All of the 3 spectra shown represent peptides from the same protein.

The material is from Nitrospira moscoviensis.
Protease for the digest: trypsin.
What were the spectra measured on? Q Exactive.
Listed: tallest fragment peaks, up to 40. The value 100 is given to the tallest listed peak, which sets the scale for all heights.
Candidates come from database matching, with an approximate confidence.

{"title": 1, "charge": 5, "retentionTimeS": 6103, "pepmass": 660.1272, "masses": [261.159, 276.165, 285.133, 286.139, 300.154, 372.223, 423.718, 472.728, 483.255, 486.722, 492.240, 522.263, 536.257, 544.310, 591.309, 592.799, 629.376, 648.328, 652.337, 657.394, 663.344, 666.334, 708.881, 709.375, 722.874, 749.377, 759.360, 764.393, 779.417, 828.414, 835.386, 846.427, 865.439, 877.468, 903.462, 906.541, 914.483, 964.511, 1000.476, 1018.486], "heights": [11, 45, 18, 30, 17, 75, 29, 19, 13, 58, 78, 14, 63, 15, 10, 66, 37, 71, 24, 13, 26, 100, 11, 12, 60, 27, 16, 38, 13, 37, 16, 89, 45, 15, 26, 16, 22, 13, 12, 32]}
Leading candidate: HFQDLGHHVIFLIGDFTGMIGDPTGVSETR
Match probability: 0.99
Runners-up: -
Explained peaks: int IF at 261.159 | y2 at 276.165 | b2 at 285.133 | int DLG at 286.139 | y8++ at 423.718 | b8++ at 486.722 | y4 at 492.240 | b9++ at 536.257 | y5 at 591.309 | b10++ at 592.799 | y6 at 648.328 | b11++ at 666.334 | b12++ at 722.874 | y7 at 749.377 | b13++ at 779.417 | y8-H2O at 828.414 | b7 at 835.386 | y8 at 846.427 | b15++ at 865.439

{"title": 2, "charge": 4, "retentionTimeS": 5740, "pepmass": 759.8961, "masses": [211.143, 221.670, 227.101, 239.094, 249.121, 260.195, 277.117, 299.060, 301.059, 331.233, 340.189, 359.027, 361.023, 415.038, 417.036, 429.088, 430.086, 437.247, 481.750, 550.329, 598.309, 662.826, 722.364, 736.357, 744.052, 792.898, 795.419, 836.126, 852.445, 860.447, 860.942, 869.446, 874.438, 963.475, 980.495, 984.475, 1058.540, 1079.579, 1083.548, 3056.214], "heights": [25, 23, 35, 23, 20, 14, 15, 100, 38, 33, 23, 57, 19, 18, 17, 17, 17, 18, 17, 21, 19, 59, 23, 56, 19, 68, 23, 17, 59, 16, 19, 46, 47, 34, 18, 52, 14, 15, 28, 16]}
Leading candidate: FEEQKPISVHEFLYPLVQGYDSVALK
Match probability: 0.99
Runners-up: -
Explained peaks: int PI at 211.143 | a2 at 249.121 | y2 at 260.195 | b2 at 277.117 | y3 at 331.233 | int ISVH at 437.247 | y9-H2O++ at 481.750 | b10++ at 598.309 | b11++ at 662.826 | y19+++ at 722.364 | b12++ at 736.357 | b13++ at 792.898 | y7 at 795.419 | y8 at 852.445 | b14++ at 874.438 | y9-NH3 at 963.475 | y9 at 980.495 | b9 at 1058.540 | y10 at 1079.579

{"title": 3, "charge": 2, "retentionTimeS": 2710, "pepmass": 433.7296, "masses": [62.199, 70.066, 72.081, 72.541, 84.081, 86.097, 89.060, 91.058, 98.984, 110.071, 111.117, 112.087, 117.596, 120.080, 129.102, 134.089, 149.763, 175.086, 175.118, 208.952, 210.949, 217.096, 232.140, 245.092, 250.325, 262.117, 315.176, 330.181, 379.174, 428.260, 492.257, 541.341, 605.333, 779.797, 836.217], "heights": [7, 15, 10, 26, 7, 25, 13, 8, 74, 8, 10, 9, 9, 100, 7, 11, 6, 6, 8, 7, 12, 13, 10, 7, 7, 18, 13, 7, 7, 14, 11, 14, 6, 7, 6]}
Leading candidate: FNLLM[Oxidation]GR
Match probability: 0.99
Runners-up: -
Explained peaks: immonium L/I at 86.097 | immonium R-NH3 at 112.087 | immonium F at 120.080 | y1 at 175.118 | y2 at 232.140 | b2-NH3 at 245.092 | b2 at 262.117 | y3-CH4SO at 315.176 | y3 at 379.174 | y4-CH4SO at 428.260 | y4 at 492.257 | y5-CH4SO at 541.341

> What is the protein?
Tyrosine--tRNA ligase (tyrS, A0A0K2GCB0).

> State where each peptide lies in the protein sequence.
HFQDLGHHVIFLIGDFTGMIGDPTGVSETR (64-93), FEEQKPISVHEFLYPLVQGYDSVALK (160-185), FNLLMGR (197-203).

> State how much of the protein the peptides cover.
The sequence coverage is 63 of 403 residues, equal to 16%.